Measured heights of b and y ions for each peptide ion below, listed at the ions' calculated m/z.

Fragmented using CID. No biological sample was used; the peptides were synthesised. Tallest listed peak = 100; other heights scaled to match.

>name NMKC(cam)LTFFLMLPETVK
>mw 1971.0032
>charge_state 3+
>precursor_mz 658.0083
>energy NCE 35
m/z | relative abundance [%] | assignment
246.091 | 2 | b(2)
246.181 | 2 | y(2)
287.166 | 1 | y(5)^2
324.154 | 1 | b(5)^2
347.229 | 2 | y(3)
374.186 | 6 | b(3)
409.228 | 3 | y(7)^2
448.212 | 4 | b(7)^2
465.770 | 7 | y(8)^2
476.271 | 4 | y(4)
534.216 | 8 | b(4)
539.304 | 13 | y(9)^2
573.324 | 100 | y(5)
578.288 | 72 | b(9)^2
612.839 | 15 | y(10)^2
643.808 | 88 | b(10)^2
663.362 | 1 | y(11)^2
686.408 | 55 | y(6)
700.350 | 82 | b(11)^2
748.348 | 5 | b(6)
813.398 | 4 | b(13)^2
817.449 | 54 | y(7)
863.922 | 5 | b(14)^2
895.416 | 11 | b(7)
913.456 | 15 | b(15)^2
929.487 | 4 | y(15)^2
930.533 | 17 | y(8)
1042.485 | 8 | b(8)
1077.601 | 3 | y(9)
1155.569 | 6 | b(9)
1224.670 | 1 | y(10)
1286.609 | 2 | b(10)

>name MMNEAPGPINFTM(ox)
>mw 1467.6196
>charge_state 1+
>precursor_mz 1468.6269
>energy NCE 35
m/z | relative abundance [%] | assignment
528.212 | 1 | y(4)
577.211 | 1 | b(5)
674.264 | 1 | b(6)
731.285 | 1 | b(7)
738.349 | 5 | y(6)
795.371 | 2 | y(7)
828.338 | 18 | b(8)
892.423 | 100 | y(8)
941.422 | 9 | b(9)
963.460 | 14 | y(9)
1055.465 | 3 | b(10)
1092.503 | 2 | y(10)
1202.533 | 10 | b(11)
1206.546 | 4 | y(11)
1303.581 | 10 | b(12)
1337.586 | 1 | y(12)

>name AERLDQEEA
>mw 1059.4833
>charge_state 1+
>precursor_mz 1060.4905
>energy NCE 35
m/z | relative abundance [%] | assignment
357.188 | 5 | b(3)
470.272 | 3 | b(4)
476.199 | 1 | y(4)
585.299 | 100 | b(5)
591.226 | 1 | y(5)
704.310 | 1 | y(6)
713.358 | 5 | b(6)
842.400 | 27 | b(7)
860.411 | 29 | y(7)
971.443 | 33 | b(8)
989.453 | 37 | y(8)

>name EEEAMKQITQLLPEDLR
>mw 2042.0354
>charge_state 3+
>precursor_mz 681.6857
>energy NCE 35
m/z | relative abundance [%] | assignment
259.092 | 1 | b(2)
288.203 | 3 | y(2)
315.166 | 5 | y(5)^2
371.708 | 1 | y(6)^2
388.135 | 1 | b(3)
403.230 | 1 | y(3)
428.250 | 1 | y(7)^2
459.172 | 1 | b(4)
480.229 | 1 | b(8)^2
492.280 | 1 | y(8)^2
530.753 | 1 | b(9)^2
532.273 | 1 | y(4)
542.803 | 2 | y(9)^2
590.213 | 3 | b(5)
594.782 | 6 | b(10)^2
599.346 | 1 | y(10)^2
629.325 | 100 | y(5)
651.324 | 26 | b(11)^2
663.375 | 2 | y(11)^2
707.866 | 34 | b(12)^2
718.308 | 1 | b(6)
727.422 | 2 | y(12)^2
742.409 | 11 | y(6)
756.392 | 1 | b(13)^2
792.943 | 1 | y(13)^2
820.914 | 1 | b(14)^2
828.461 | 1 | y(14)^2
846.366 | 1 | b(7)
855.493 | 4 | y(7)
878.427 | 1 | b(15)^2
892.982 | 2 | y(15)^2
934.969 | 1 | b(16)^2
957.504 | 1 | y(16)^2
959.450 | 2 | b(8)
983.552 | 1 | y(8)
1060.498 | 1 | b(9)
1084.600 | 1 | y(9)
1188.557 | 1 | b(10)
1197.684 | 1 | y(10)
1301.641 | 2 | b(11)
1325.742 | 1 | y(11)
1414.725 | 1 | b(12)

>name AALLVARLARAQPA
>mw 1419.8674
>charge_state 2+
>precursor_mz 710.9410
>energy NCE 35
m/z | relative abundance [%] | assignment
256.166 | 10 | b(3)
315.166 | 1 | y(3)
348.232 | 1 | b(7)^2
369.250 | 9 | b(4)
386.203 | 1 | y(4)
404.774 | 2 | b(8)^2
440.292 | 7 | b(9)^2
441.767 | 2 | y(8)^2
468.318 | 5 | b(5)
477.286 | 2 | y(9)^2
518.343 | 23 | b(10)^2
526.820 | 5 | y(10)^2
539.355 | 7 | b(6)
542.305 | 7 | y(5)
553.861 | 6 | b(11)^2
583.362 | 6 | y(11)^2
613.342 | 11 | y(6)
617.891 | 38 | b(12)^2
639.904 | 9 | y(12)^2
666.417 | 29 | b(13)^2
675.422 | 100 | y(13)^2
695.456 | 11 | b(7)
726.426 | 17 | y(7)
808.540 | 6 | b(8)
879.577 | 12 | b(9)
882.527 | 2 | y(8)
953.564 | 3 | y(9)
1035.679 | 23 | b(10)
1052.632 | 2 | y(10)
1106.716 | 1 | b(11)
1165.716 | 1 | y(11)
1234.774 | 1 | b(12)
1278.800 | 1 | y(12)
1331.827 | 1 | b(13)
1349.838 | 1 | y(13)